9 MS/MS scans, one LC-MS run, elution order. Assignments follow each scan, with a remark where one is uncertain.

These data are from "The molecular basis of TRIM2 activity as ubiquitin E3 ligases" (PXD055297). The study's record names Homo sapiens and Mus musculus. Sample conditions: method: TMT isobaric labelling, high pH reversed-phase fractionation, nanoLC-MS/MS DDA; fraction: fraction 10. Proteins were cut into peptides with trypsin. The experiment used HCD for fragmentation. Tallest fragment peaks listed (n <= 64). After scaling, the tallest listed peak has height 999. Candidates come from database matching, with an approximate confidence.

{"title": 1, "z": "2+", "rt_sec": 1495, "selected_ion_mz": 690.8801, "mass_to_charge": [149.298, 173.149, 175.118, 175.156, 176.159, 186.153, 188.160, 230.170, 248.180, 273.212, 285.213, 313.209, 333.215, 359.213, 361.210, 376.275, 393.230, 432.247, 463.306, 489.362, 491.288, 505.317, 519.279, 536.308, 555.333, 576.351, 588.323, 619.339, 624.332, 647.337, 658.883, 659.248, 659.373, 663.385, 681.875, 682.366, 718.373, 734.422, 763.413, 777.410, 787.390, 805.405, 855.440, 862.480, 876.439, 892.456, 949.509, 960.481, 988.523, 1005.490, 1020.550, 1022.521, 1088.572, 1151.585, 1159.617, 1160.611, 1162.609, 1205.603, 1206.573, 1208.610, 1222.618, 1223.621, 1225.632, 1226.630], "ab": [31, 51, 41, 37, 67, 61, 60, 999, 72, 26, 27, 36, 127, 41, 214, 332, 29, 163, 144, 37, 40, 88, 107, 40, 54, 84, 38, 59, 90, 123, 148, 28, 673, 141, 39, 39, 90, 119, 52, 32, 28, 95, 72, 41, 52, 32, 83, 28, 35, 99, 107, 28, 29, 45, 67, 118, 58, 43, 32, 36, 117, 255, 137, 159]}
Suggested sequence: [+229.1629]-MASQASAEK[+229.1629]
Confidence: near certain, 99%
Monoisotopic mass: 1379.7484 Da | Precursor error: -2.0 ppm | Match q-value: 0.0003 | Peptide ends: one end was not made by the enzyme
Interpreted peaks: 230.170 (cleaved tag), 333.215 (a1), 361.210 (b1), 376.275 (y1), 432.247 (b2), 491.288 (a3), 505.317 (y2), 519.279 (b3), 576.351 (y3), 619.339 (a4), 647.337 (b4), 663.385 (y4), 681.875 (precursor-H2O^2), 682.366 (precursor-NH3^2), 718.373 (b5), 734.422 (y5), 777.410 (a6), 787.390 (b6-H2O), 805.405 (b6), 862.480 (y6), 876.439 (b7), 949.509 (y7), 1005.490 (b8), 1020.550 (y8)

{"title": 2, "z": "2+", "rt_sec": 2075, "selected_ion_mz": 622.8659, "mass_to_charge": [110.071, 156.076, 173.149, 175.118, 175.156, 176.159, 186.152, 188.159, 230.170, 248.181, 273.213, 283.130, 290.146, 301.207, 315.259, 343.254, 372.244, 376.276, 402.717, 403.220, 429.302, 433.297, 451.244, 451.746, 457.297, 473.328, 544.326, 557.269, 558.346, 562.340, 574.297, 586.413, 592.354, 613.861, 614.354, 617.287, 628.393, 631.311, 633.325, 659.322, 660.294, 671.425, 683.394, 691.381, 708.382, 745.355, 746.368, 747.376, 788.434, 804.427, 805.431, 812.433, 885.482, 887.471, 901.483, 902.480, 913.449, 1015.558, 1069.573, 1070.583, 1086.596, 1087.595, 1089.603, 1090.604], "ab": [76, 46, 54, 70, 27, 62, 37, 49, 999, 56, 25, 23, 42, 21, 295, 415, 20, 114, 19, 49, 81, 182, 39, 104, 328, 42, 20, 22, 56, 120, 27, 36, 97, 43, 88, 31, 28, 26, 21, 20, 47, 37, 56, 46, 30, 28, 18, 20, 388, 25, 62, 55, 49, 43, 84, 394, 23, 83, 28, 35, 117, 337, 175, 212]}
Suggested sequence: [+229.1629]-LNPEEGK[+229.1629]
Confidence: near certain, 99%
Monoisotopic mass: 1243.7178 Da | Precursor error: -0.4 ppm | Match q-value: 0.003 | Peptide ends: one end was not made by the enzyme
Interpreted peaks: 230.170 (cleaved tag), 315.259 (a1), 343.254 (b1), 376.276 (y1), 429.302 (a2), 433.297 (y2), 451.746 (y6^2), 457.297 (b2), 544.326 (y3-H2O), 562.340 (y3), 613.861 (precursor-H2O^2), 614.354 (precursor-NH3^2), 683.394 (b4), 691.381 (y4), 788.434 (y5), 812.433 (b5), 902.480 (y6)

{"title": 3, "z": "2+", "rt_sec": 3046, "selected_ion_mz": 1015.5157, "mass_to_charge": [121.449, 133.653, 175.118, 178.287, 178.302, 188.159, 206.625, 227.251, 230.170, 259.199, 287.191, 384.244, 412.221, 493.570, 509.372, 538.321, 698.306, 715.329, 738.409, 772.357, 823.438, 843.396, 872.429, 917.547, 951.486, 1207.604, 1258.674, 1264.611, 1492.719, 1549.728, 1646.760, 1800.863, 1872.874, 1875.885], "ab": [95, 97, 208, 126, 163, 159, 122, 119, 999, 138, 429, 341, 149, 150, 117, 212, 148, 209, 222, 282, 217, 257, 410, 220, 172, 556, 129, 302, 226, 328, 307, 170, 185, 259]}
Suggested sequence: [+229.1629]-GPPGPMGPPGLAGPP[+15.9949]GESGR
Confidence: likely, 70%
Interpreted peaks: 175.118 (y1), 230.170 (cleaved tag), 259.199 (a1), 287.191 (b1), 384.244 (b2), 538.321 (b4), 698.306 (y7-NH3), 715.329 (y7), 772.357 (y8), 823.438 (b7), 843.396 (y9), 872.429 (y19^2), 1207.604 (y13), 1258.674 (b12), 1264.611 (y14), 1492.719 (y16), 1549.728 (y17)

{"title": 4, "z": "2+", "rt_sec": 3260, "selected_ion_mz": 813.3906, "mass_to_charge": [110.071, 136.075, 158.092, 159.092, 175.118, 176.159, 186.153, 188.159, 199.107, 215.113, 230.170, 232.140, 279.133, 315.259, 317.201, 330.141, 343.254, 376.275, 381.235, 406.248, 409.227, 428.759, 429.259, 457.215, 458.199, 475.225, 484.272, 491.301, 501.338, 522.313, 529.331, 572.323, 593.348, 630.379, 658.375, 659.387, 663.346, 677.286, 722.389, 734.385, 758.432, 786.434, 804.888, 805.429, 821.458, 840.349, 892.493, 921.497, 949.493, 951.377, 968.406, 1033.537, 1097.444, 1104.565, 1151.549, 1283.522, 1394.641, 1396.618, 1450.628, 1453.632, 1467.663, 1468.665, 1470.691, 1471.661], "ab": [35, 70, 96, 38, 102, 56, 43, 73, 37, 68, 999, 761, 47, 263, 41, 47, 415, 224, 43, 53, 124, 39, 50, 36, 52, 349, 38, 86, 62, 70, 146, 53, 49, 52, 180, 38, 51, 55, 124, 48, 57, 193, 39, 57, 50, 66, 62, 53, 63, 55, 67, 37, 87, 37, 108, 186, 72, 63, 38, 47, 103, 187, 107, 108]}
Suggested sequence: [+229.1629]-LWEQYSDQDGR
Confidence: near certain, 99%
Monoisotopic mass: 1624.7684 Da | Precursor error: -1.1 ppm | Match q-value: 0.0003 | Peptide ends: one end was not made by the enzyme
Interpreted peaks: 136.075 (Y immonium), 158.092 (y1-NH3), 159.092 (W immonium), 175.118 (y1), 215.113 (y2-NH3), 230.170 (cleaved tag), 232.140 (y2), 315.259 (a1), 330.141 (y3-NH3), 343.254 (b1), 457.215 (y4-H2O), 458.199 (y4-NH3), 475.225 (y4), 501.338 (a2), 529.331 (b2), 630.379 (a3), 658.375 (b3), 677.286 (y6), 786.434 (b4), 840.349 (y7), 921.497 (a5), 949.493 (b5), 951.377 (y8-NH3), 968.406 (y8), 1097.444 (y9), 1151.549 (b7), 1283.522 (y10), 1394.641 (b9)

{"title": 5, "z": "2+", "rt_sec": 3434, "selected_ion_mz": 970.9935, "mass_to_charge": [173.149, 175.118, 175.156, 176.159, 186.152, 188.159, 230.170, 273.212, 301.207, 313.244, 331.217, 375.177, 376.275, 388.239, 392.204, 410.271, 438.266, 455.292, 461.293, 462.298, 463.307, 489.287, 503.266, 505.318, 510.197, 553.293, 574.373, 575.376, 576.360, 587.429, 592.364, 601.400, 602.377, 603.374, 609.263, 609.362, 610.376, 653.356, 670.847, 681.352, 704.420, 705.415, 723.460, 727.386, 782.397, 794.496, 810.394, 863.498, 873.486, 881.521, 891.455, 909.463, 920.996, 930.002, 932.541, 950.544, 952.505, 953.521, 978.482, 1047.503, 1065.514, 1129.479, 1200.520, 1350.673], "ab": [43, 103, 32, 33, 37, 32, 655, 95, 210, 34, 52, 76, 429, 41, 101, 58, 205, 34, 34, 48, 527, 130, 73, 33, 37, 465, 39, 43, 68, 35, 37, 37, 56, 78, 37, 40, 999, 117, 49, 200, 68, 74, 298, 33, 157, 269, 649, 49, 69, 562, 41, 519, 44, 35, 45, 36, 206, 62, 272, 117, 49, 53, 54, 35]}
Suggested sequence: [+229.1629]-AHDGAEVC[+47.9847]SAIFSK[+229.1629]
Confidence: very likely, 90%
Monoisotopic mass: 1939.9715 Da | Precursor error: +0.5 ppm | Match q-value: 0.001
Interpreted peaks: 230.170 (cleaved tag), 273.212 (a1), 301.207 (b1), 376.275 (y1), 410.271 (a2), 438.266 (b2), 463.307 (y2), 553.293 (b3), 592.364 (y3-H2O), 610.376 (y3), 653.356 (a5), 681.352 (b5), 723.460 (y4), 782.397 (a6), 794.496 (y5), 810.394 (b6), 881.521 (y6), 891.455 (b7-H2O), 909.463 (b7), 1129.479 (b9-H2O), 1200.520 (b10-H2O)

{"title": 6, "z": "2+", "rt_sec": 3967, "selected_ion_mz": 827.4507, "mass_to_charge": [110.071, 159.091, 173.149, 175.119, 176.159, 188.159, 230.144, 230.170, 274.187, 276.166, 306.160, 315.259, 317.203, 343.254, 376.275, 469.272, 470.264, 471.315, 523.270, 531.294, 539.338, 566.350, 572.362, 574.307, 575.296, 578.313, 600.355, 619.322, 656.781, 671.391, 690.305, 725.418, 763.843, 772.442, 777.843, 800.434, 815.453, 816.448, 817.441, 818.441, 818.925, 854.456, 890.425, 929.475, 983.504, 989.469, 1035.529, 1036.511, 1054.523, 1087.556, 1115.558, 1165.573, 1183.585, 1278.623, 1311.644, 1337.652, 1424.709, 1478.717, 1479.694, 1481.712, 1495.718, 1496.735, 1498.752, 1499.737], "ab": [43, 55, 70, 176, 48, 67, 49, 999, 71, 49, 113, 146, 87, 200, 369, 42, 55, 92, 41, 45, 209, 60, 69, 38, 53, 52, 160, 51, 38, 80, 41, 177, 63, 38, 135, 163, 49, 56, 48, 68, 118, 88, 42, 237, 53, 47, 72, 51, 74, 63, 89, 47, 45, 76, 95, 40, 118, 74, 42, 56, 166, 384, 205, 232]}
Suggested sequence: [+229.1629]-LQEAEEWYK[+229.1629]
Confidence: near certain, 99%
Monoisotopic mass: 1652.8816 Da | Precursor error: +3.2 ppm | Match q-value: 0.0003 | Peptide ends: one end was not made by the enzyme
Interpreted peaks: 159.091 (W immonium), 230.170 (cleaved tag), 315.259 (a1), 343.254 (b1), 376.275 (y1), 471.315 (b2), 539.338 (y2), 572.362 (a3), 600.355 (b3), 671.391 (b4), 725.418 (y3), 772.442 (a5), 800.434 (b5), 818.441 (precursor-H2O^2), 818.925 (precursor-NH3^2), 854.456 (y4), 929.475 (b6), 983.504 (y5), 1087.556 (a7), 1115.558 (b7), 1165.573 (y7-H2O), 1183.585 (y7), 1278.623 (b8), 1311.644 (y8)

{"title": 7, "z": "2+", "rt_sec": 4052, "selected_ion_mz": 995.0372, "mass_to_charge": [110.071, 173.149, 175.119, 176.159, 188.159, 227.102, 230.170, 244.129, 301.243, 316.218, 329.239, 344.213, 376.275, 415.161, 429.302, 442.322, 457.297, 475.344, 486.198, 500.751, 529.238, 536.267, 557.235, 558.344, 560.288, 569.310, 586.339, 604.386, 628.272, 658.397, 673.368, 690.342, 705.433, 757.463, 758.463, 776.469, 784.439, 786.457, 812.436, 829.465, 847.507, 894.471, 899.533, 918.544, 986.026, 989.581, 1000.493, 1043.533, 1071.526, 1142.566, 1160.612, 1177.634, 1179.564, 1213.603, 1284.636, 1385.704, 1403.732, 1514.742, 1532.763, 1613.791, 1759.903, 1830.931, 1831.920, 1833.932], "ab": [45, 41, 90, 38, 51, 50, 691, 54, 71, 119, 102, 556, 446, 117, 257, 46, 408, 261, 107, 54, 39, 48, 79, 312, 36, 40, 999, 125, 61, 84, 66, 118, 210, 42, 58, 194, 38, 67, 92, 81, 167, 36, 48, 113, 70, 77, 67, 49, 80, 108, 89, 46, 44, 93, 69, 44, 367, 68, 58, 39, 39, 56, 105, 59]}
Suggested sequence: [+229.1629]-NLEPEW[+15.9949]AAAASEVK[+229.1629]
Confidence: likely, 65%
Interpreted peaks: 227.102 (internal-EP), 230.170 (cleaved tag), 316.218 (a1), 344.213 (b1), 376.275 (y1), 429.302 (a2), 457.297 (b2), 475.344 (y2), 558.344 (a3), 569.310 (b3-NH3), 586.339 (b3), 604.386 (y3), 784.439 (a5), 812.436 (b5), 986.026 (precursor-H2O^2), 1160.612 (y9-NH3), 1177.634 (y9), 1385.704 (b11), 1403.732 (y11), 1514.742 (b12), 1532.763 (y12), 1613.791 (b13)

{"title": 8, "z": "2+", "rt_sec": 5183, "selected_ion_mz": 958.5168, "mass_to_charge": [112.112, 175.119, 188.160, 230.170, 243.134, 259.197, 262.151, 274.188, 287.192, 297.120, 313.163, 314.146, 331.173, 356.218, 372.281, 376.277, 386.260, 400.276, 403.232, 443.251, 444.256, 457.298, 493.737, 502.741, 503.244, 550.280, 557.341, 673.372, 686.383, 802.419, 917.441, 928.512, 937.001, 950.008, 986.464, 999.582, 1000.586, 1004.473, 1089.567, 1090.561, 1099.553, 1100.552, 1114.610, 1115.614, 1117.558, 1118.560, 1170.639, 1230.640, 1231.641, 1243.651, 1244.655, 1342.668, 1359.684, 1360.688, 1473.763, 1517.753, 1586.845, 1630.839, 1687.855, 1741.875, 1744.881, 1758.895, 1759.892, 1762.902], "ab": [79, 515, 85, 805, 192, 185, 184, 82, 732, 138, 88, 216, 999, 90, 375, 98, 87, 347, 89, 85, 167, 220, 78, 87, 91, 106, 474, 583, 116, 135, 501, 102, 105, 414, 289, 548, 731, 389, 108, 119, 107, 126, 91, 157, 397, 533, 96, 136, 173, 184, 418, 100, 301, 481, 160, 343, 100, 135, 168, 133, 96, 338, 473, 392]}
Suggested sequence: [+229.1629]-GLGTDEDSILN[-17.0265]LLTSR
Confidence: long shot, 35%
Interpreted peaks: 175.119 (y1), 230.170 (cleaved tag), 259.197 (a1), 262.151 (y2), 287.192 (b1), 372.281 (a2), 400.276 (b2), 457.298 (b3), 673.372 (b5), 686.383 (y6), 802.419 (b6), 917.441 (b7), 986.464 (b8-H2O), 999.582 (y9), 1004.473 (b8), 1089.567 (a9), 1090.561 (a9 isotope), 1099.553 (b9-H2O), 1100.552 (b9-H2O isotope), 1114.610 (y10), 1117.558 (b9), 1118.560 (b9 isotope), 1230.640 (b10), 1231.641 (b10 isotope), 1243.651 (y11)

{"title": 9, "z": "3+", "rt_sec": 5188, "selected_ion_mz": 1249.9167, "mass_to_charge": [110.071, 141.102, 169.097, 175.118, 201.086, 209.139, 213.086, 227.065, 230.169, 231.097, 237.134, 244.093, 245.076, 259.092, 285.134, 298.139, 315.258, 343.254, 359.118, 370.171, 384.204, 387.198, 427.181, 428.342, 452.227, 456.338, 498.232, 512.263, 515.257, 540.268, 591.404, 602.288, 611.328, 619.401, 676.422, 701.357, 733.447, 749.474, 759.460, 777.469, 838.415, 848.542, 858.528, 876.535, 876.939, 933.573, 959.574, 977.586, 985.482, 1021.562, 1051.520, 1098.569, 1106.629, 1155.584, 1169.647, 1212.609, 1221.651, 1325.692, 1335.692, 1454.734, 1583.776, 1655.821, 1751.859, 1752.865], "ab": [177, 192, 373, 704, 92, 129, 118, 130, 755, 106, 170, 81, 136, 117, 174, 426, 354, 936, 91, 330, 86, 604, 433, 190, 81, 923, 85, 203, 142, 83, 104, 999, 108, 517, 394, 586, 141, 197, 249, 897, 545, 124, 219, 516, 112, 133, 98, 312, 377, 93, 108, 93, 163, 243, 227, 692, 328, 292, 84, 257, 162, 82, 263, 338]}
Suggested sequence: [+229.1629]-LIYGTVTEDNEDEDGDPAEELGGLFHVSQPDR selected as M+1
Confidence: likely, 70%
Other possibilities: [+229.1629]-LIYGTVTEDN[+0.9840]EDEDGDPAEELGGLFHVSQPDR [long shot, 25%]
Interpreted peaks, taking the likeliest candidate: 110.071 (H immonium), 141.102 (internal-PA-CO), 169.097 (internal-PA), 175.118 (y1), 201.086 (internal-AE), 209.139 (internal-HV-CO), 213.086 (internal-DP), 227.065 (internal-ED-H2O), 230.169 (cleaved tag), 231.097 (internal-TE), 237.134 (internal-HV), 244.093 (internal-NE), 245.076 (internal-ED), 259.092 (internal-EE), 285.134 (internal-FH), 298.139 (internal-PAE), 315.258 (a1), 343.254 (b1), 359.118 (internal-EDN), 370.171 (y3-NH3), 384.204 (internal-FHV), 387.198 (y3), 427.181 (internal-PAEE), 428.342 (a2), 452.227 (internal-HVSQ), 456.338 (b2), 498.232 (y4-NH3), 515.257 (y4), 540.268 (internal-PAEEL), 591.404 (a3), 602.288 (y5), 619.401 (b3), 676.422 (b4), 701.357 (y6), 749.474 (a5), 759.460 (b5-H2O), 777.469 (b5), 838.415 (y7), 848.542 (a6), 858.528 (b6-H2O), 876.535 (b6), 959.574 (b7-H2O), 977.586 (b7), 985.482 (y8), 1098.569 (y9), 1106.629 (b8), 1155.584 (y10), 1212.609 (y11), 1221.651 (b9), 1325.692 (y12), 1335.692 (b10), 1454.734 (y13), 1583.776 (y14), 1751.859 (y16), 1752.865 (y16 isotope)